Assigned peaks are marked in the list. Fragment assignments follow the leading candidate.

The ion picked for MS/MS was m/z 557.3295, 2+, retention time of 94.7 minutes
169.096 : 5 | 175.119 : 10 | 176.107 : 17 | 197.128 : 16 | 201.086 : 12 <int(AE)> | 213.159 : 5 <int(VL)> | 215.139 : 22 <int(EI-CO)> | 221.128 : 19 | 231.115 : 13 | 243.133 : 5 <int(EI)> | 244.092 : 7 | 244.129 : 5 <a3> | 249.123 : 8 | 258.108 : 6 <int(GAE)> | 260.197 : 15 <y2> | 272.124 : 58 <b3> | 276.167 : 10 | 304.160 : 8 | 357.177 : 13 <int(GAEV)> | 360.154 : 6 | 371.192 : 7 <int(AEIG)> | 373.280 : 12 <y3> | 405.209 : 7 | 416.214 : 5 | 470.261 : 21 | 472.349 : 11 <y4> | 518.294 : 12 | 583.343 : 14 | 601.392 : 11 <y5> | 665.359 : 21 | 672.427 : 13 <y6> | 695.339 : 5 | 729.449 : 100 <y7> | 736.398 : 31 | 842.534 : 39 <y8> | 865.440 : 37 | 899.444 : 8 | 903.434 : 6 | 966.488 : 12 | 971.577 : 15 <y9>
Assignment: AAEIGAEVLIK
Posterior probability: 99%
Not ruled out: none close
Modified residues: none
Chemical formula: C50H88N12O16
Theoretical neutral mass: 1112.6441 Da
Mass error: +0.3 ppm
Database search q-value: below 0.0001
Source protein: Uridylate kinase (pyrH, O66929)
Taxon: Aquifex aeolicus
Neutral mass: 1112.644 Da

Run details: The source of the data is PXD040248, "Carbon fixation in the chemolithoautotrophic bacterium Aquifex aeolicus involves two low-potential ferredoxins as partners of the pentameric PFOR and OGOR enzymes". Sample origin: Aquifex aeolicus. Recorded for this sample: strain: VF5; material: cells; medium: SME mineral medium with thiosulfate under H2/CO2; time: late exponential phase; extract: total protein extract (5% SDS), S-Trap digestion. Proteolysis: trypsin. Data were collected with HCD fragmentation on Q Exactive.